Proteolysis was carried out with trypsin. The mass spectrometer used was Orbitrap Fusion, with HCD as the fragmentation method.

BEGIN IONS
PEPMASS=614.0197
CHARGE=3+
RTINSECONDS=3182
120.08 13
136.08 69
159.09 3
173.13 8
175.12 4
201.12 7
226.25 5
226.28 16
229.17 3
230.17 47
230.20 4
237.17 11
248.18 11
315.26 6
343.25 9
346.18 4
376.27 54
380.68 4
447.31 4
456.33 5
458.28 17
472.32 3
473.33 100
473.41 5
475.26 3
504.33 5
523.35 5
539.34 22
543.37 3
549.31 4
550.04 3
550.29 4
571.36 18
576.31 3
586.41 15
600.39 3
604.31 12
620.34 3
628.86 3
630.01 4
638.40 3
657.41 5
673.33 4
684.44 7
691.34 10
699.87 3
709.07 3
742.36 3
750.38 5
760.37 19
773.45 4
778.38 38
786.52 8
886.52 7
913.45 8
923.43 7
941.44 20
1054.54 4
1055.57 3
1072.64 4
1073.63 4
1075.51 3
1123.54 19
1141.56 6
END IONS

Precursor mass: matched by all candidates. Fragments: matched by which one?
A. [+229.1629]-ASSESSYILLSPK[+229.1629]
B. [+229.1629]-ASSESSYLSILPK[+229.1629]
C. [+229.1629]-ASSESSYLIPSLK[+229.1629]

B fits best. b and y ions with a match: 10 for A, 12 for B and 8 for C.

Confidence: 0.99
Interpreted peaks:
- 376.27: y(1) +K[+229.1629]
- 473.33: y(2) +P
- 237.17: y(2)++
- 586.41: y(3) +L
- 786.52: y(5) +SI
- 475.26: b(3) +[+229.1629]-ASS
- 604.31: b(4) +E
- 691.34: b(5) +S
- 778.38: b(6) +S
- 941.44: b(7) +Y
- 1054.54: b(8) +L
- 1141.56: b(9) +S
- 673.33: b(5)-H2O
- 760.37: b(6)-H2O
- 923.43: b(7)-H2O
- 1123.54: b(9)-H2O
- 576.31: a(4)
- 750.38: a(6)
- 173.13: internal-LS-CO
- 201.12: internal-LS
- 136.08: imm(Y)
- 230.17: intact tag